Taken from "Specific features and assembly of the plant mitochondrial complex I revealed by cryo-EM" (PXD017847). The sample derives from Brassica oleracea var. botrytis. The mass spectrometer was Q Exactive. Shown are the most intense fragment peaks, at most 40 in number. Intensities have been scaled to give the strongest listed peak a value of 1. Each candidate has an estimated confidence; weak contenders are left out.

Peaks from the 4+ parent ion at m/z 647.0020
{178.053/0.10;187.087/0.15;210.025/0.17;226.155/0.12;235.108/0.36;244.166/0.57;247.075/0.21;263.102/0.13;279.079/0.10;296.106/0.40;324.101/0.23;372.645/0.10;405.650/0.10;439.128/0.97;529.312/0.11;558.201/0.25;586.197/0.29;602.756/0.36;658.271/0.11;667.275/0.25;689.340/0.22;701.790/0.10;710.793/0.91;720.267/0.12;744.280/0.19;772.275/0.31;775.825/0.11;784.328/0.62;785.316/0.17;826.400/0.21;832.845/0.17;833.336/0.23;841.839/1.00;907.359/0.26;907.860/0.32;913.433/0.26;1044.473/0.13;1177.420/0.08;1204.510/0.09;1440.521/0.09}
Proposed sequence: C(+57.02)YDFWMDFSEC(+57.02)MSHC(+57.02)REPK
ID confidence: almost certain
Theoretical neutral mass: 2583.9738 Da
Mass error: +2.0 ppm
Matched intensity: 84%
Precursor neutral mass: 2583.979 Da
Stretches of unproven order: C1-Y2, R16-E17, P18-K19
Peak assignments: 841.839 [y13++], 439.128 [b3], 710.793 [y11++], 784.328 [y12++], 244.166 [y2], 296.106 [a2], 602.756 [y9++], 235.108 [int FS], 907.860 [y14++ isotope], 772.275 [b5], 586.197 [b4], 907.359 [y14++], 913.433 [y7], 667.275 [y10++], 558.201 [a4], 324.101 [b2], 689.340 [y5], 247.075 [int MD], 826.400 [y6], 744.280 [a5], 1044.473 [y8], 263.102 [int DF], 226.155 [y2-H2O], 529.312 [y4], 658.271 [y10-H2O++], 701.790 [y11-H2O++], 1204.510 [y9]